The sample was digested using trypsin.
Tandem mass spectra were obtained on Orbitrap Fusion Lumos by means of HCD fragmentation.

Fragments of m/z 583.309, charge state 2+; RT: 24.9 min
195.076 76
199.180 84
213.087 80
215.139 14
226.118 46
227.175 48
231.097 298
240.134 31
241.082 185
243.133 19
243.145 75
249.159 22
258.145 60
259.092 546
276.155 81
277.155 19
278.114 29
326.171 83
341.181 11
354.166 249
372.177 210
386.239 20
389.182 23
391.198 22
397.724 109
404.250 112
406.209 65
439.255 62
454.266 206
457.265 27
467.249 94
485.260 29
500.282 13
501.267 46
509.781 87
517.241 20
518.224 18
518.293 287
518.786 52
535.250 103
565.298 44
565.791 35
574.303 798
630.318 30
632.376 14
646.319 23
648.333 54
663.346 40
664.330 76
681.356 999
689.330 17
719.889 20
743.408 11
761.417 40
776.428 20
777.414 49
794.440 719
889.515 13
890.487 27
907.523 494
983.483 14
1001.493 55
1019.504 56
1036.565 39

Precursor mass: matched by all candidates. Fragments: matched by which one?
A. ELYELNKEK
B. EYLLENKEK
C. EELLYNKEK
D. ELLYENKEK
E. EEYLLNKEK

C fits best.

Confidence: 0.99
Matched peaks: [(199.180, "internal-LL-CO"), (215.139, "internal-EL-CO"), (227.175, "internal-LL"), (231.097, "a2"), (241.082, "b2-H2O"), (243.133, "internal-EL"), (243.145, "internal-NK"), (249.159, "internal-LY-CO"), (258.145, "y2-H2O"), (259.092, "b2"), (276.155, "y2"), (277.155, "internal-LY"), (278.114, "internal-YN"), (341.181, "y5++"), (354.166, "b3-H2O"), (372.177, "b3"), (386.239, "y3-H2O"), (391.198, "internal-LYN"), (397.724, "y6++"), (404.250, "y3"), (406.209, "internal-YNK"), (454.266, "y7++"), (457.265, "a4"), (467.249, "b4-H2O"), (485.260, "b4"), (500.282, "y4-H2O"), (501.267, "y4-NH3"), (509.781, "y8-H2O++"), (518.293, "y4"), (518.786, "y8++"), (535.250, "internal-YNKE"), (574.303, "precursor-H2O++"), (630.318, "b5-H2O"), (663.346, "y5-H2O"), (664.330, "y5-NH3"), (681.356, "y5"), (776.428, "y6-H2O"), (777.414, "y6-NH3"), (794.440, "y6"), (889.515, "y7-H2O"), (907.523, "y7"), (1001.493, "b8-H2O"), (1019.504, "b8"), (1036.565, "y8")]